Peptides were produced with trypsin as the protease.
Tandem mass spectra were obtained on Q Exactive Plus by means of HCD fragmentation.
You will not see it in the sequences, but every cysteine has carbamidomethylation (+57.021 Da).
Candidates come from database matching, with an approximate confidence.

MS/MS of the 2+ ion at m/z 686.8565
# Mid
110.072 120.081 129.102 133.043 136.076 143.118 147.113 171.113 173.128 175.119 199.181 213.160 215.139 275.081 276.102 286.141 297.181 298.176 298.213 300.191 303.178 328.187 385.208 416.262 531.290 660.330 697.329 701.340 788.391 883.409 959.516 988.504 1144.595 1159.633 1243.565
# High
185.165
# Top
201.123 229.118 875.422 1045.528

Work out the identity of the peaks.
GL-CO internal 143.118; GL internal 171.113; y1 175.119; LV-CO internal 185.165; a2 201.123; LV internal 213.160; b2 229.118; a3 300.191; y2 303.178; b3 328.187; b4 385.208; y3 416.262; y4 531.290; y5 660.330; y6 788.391; y7 875.422; y8 988.504; y9 1045.528; y10 1144.595

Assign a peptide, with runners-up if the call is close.
DLVGLSQEDLQR
Confidence: very high, 99%
Other contenders: nothing close

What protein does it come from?
Ribosomal protein L35 (GL50803_6133, A0ABF7PHF0, Giardia intestinalis), residues 36 to 47; the same sequence is also encoded elsewhere (other genes: 1).